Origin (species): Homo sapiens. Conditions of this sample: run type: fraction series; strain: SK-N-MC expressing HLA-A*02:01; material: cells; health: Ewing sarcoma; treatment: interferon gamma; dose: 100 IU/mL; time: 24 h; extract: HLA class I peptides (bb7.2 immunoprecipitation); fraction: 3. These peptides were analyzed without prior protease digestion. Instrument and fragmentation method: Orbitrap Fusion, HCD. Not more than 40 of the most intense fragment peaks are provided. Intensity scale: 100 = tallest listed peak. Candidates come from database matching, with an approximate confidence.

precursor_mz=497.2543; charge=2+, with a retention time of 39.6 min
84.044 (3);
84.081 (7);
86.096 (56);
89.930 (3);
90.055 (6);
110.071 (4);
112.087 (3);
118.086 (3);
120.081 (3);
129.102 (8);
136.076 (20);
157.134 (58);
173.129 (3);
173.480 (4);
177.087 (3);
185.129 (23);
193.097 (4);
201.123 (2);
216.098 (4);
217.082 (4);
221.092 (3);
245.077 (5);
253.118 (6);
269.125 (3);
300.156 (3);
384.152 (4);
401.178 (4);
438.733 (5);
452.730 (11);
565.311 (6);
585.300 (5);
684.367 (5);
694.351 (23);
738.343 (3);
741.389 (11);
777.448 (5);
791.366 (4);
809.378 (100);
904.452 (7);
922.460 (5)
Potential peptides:
- ALDERVGYA (confidence 99%)
Elemental formula: C43H68N12O15
Matched intensity: 85%
Backbone bonds with an ion: 8 of 8
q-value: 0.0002
Protein match: GDH/6PGL endoplasmic bifunctional protein (H6PD, O95479)
Organism: Homo sapiens
Residues the ladder does not order: none
Explained peaks:
- imm. E-H2O, 84.04
- imm. L/I, 86.10
- y1, 90.06
- imm. R-NH3, 112.09
- imm. Y, 136.08
- a2, 157.13
- b2, 185.13
- internal GY-CO, 193.10
- internal DE-CO, 217.08
- internal GY, 221.09
- internal DE, 245.08
- y2, 253.12
- b3, 300.16
- internal DER, 401.18
- b8++, 452.73
- y5, 565.31
- b5, 585.30
- b6, 684.37
- y6, 694.35
- b7, 741.39
- y7-H2O, 791.37
- y7, 809.38
- b8, 904.45
- y8, 922.46